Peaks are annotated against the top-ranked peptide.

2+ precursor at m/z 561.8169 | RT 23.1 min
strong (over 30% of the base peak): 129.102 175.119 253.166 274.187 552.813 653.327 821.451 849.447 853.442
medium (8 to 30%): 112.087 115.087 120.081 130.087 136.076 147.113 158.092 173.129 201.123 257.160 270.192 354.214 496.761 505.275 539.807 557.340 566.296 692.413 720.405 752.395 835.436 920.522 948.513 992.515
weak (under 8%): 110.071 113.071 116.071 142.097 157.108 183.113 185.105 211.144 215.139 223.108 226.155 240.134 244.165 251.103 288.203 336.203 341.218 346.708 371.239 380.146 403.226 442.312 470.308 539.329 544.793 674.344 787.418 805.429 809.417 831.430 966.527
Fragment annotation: y1 +R at 175.119 | y2 +V at 274.187 | y3 +E at 403.226 | y4 +Y at 566.296 | y5 +S at 653.327 | y6 +V at 752.395 | y7 +T at 853.442 | y8++ +R at 505.275 | b2 +IR at 270.192 | b3 +T at 371.239 | b4 +V at 470.308 | b5 +S at 557.340 | b6 +Y at 720.405 | b7 +E at 849.447 | b8 +V at 948.513 | y1-H2O at 157.108 | y1-NH3 at 158.092 | y2-NH3 at 257.160 | y7-H2O at 835.436 | y8-NH3 at 992.515 | y8-NH3++ at 496.761 | b2-NH3 at 253.166 | b3-NH3 at 354.214 | b5-H2O at 539.329 | b7-H2O at 831.430 | a4 at 442.312 | a6 at 692.413 | a7 at 821.451 | a8 at 920.522 | precursor-H2O++ at 552.813 | int. TV-CO at 173.129 | int. TV-H2O at 183.113 | int. TV at 201.123 | int. SY-CO at 223.108 | int. SY at 251.103 | int. SYE at 380.146 | imm R-NH3 at 112.087 | imm Y at 136.076
Candidates:
1) IRTVSYEVR (0.99)
Mods: none | Intensity explained: 76% | Backbone bonds with an ion: 8 of 8 | Residues whose order the peaks leave open: none

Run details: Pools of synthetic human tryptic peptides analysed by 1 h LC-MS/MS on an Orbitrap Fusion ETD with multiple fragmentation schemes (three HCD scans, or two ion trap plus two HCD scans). Sample conditions: run type: standard. Dissociation method: HCD. The sample consists of synthetic peptides.